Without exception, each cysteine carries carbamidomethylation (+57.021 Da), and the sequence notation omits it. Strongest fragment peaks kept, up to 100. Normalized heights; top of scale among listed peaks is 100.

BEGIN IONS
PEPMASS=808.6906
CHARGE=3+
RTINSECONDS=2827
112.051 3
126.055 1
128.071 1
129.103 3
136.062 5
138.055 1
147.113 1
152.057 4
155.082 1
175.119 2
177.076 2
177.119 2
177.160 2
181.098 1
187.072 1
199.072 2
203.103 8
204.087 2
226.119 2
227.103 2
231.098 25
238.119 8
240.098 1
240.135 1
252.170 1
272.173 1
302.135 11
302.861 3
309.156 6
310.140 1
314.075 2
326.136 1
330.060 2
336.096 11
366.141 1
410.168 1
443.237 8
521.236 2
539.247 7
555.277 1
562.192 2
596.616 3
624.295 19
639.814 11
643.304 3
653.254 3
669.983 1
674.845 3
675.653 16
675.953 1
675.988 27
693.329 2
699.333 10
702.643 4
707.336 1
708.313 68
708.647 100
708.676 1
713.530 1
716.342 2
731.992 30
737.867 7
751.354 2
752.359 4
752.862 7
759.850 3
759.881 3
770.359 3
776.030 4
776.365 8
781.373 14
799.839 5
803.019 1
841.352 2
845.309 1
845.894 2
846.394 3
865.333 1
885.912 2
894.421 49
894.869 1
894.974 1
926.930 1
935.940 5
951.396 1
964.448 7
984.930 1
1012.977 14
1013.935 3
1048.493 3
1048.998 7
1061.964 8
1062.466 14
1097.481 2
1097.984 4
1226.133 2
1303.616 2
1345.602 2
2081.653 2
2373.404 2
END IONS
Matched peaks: y1 +R (175.119) | y2 +P (272.173) | y4 +GN (443.237) | y12^2 (639.814) | y14^2 +PE (752.862) | y15^2 +G (781.373) | y16^2 +E (845.894) | y17^2 +P (894.421) | y18^2 +T(ph) (984.930) | y20^2 +PG (1061.964) | y20^3 (708.313) | y21^2 +A (1097.481) | y21^3 (731.992) | b2 +TE (231.098) | b3 +A (302.135) | y17-NH3^2 (885.912) | y18-H3PO4^2 (935.940) | y19-H3PO4^2 (964.448) | y20-H3PO4^2 (1012.977) | y21-H3PO4^2 (1048.493) | b6-H3PO4 (539.247) | b8-H2O (845.309) | a2 (203.103) | precursor-H3PO4^3 (776.030) | precursor-NH3^3 (803.019) | internal APG (226.119) | internal PGT(ph) (336.096) | internal PGT(ph)PE (562.192) | y20^3+i (708.647) | precursor-H3PO4^3+i (776.365) | y16^2+i (846.394) | y21-H3PO4^2+i (1048.998) | y20^2+i (1062.466) | y21^2+i (1097.984)
Suggested sequence: TEAPGT(ph)PEGPEPERPSPGDGNPR 99%
PTMs: phosphorylation on T6
Elemental formula: C97H151N30O41P
Monoisotopic mass: 2423.0391 Da
Error: +4.5 ppm
Matched intensity: 68%
Bond coverage: 11 of 22
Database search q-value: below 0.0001
Protein match: Solute carrier family 12 member 7 (SLC12A7, Q9Y666)
Measured neutral mass: 2423.050 Da
Order not fixed by the main ion series: T1-E2, P4-G5, P10-E11, P12-D19, G20-N21

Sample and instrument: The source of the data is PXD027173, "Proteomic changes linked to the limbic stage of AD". Derived from Homo sapiens. Sample conditions: material: brain tissue, entorhinal cortex; clinical group: Alzheimer's disease (Braak stage III-IV); extract: Fe(III)-IMAC phosphopeptide enrichment. Proteolysis: trypsin. Setup: Q Exactive HF, HCD.